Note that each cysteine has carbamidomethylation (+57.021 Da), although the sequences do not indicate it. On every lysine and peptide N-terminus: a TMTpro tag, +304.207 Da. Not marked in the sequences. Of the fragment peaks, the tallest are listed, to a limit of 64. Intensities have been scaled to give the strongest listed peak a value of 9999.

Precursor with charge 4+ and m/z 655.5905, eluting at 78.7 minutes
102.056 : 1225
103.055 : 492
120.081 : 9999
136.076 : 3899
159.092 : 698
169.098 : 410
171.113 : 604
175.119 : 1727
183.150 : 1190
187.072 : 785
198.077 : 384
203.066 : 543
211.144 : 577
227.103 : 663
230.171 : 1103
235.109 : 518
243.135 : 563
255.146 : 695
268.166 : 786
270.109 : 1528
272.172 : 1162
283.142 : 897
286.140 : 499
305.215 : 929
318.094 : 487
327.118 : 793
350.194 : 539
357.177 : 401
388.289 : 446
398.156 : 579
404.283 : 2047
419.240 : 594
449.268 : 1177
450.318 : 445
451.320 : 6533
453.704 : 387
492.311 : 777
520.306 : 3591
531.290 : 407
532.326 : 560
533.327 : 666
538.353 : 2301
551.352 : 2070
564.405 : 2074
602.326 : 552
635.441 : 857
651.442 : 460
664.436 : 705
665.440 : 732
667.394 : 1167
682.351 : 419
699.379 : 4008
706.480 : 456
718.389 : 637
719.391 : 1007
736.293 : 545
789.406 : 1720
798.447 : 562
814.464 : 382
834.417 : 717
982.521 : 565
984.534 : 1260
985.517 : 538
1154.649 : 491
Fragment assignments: 102.06 = Imm-E, 120.08 = Imm-F, 175.12 = y1, 268.17 = int(PLG), 270.11 = int(PGD), 283.14 = int(PAN), 286.14 = int(GEV), 305.22 = cleaved tag, 350.19 = y6^2, 357.18 = int(NLE), 449.27 = b2, 492.31 = a3, 520.31 = b3, 531.29 = y4, 602.33 = y5, 682.35 = y6-NH3, 699.38 = y6, 789.41 = b6, 798.45 = y7
Candidates, best first:
1. GSAPGDFGFDPLGLGEVPANLER (fairly high, 90%)
Formula: C111[13C]7H180N28[15N]2O37; Mass error: +1.1 ppm; Source protein: Chlorophyll a-b binding protein 6, chloroplastic (LHCA1, Q01667); Residues: 60-82; Observed mass: 2618.333 Da; Residues whose order the peaks leave open: G1-S2, P4-D6, F7-E16, N20-E22

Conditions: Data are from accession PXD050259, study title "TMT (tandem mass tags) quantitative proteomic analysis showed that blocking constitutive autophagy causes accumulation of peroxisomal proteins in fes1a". The specimen is from Arabidopsis thaliana. Digested with trypsin. Mass spectrometer Q Exactive HF, fragmentation HCD.